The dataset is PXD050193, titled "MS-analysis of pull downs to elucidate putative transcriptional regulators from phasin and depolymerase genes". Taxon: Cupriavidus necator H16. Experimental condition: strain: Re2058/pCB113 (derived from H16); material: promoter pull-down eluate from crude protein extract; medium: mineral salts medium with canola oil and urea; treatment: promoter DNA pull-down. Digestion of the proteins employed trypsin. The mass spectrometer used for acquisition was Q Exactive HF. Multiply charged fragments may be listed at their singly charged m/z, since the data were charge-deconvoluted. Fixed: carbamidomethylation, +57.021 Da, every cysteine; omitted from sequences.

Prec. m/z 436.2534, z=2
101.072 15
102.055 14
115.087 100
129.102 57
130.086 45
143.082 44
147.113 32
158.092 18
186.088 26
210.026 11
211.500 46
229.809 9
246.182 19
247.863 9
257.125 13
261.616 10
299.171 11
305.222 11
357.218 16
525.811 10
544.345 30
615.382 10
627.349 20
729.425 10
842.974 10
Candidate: AANAGLQVK
Confidence: 99%
Formula: C37H66N12O12
Mass error: -0.1 ppm
Organism: Cupriavidus necator
Precursor neutral mass: 870.492 Da
Interpreted peaks: a(2)+ 115.087, y(1)-H2O+ 129.102, y(1)-NH3+ 130.086, b(2)+ 143.082, y(1)+ 147.113, y(5)+ 544.345, internal AN 186.088, y(2)+ 246.182, internal AN-CO 158.092, y(3)-NH3+ 357.218, immonium Q 101.072, b(3)+ 257.125, internal GLQ 299.171, y(6)+ 615.382, y(7)+ 729.425